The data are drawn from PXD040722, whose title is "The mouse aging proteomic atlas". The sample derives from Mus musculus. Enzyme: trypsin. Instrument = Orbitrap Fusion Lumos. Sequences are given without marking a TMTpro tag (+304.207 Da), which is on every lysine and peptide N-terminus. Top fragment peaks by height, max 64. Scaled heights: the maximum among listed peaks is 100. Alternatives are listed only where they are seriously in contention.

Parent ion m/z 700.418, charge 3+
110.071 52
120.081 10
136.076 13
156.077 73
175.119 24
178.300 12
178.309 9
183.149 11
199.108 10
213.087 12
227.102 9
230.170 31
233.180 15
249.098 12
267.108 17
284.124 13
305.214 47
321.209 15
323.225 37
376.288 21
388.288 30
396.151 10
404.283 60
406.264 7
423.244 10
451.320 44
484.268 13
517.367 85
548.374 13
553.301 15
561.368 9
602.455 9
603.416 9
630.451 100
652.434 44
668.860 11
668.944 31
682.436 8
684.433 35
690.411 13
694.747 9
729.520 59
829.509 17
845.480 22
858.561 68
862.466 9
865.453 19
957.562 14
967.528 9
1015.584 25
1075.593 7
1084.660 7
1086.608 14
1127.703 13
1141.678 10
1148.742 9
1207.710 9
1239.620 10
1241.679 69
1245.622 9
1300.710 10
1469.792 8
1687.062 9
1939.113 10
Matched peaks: 110.071 is imm. H; 156.077 is y1; 199.108 is EP-CO internal; 227.102 is EP internal; 267.108 is y2-H2O; 284.124 is PEG internal; 305.214 is whole tag; 376.288 is a1; 396.151 is y3-NH3; 404.283 is b1; 423.244 is y4++; 517.367 is b2; 561.368 is KQ internal; 602.455 is a3; 603.416 is GIK internal; 630.451 is b3; 690.411 is KQE internal; 694.747 is p-NH3+++; 729.520 is b4; 829.509 is PEGIK internal; 845.480 is y4; 858.561 is b5; 957.562 is PEGIKQ internal; 1015.584 is y6; 1084.660 is b7; 1141.678 is b8; 1241.679 is y8; 1469.792 is y10; 1687.062 is b10
Leading candidate: VLIVEPEGIKQEH
ID confidence: 0.99
Not ruled out: none close
Mods: only the fixed ones; Chemical formula: C83[13C]14H161N19[15N]4O27; Explained intensity: 60%; Bonds covered: 10 of 12; Measured neutral mass: 2098.232 Da; Cleavage: one end was not made by the enzyme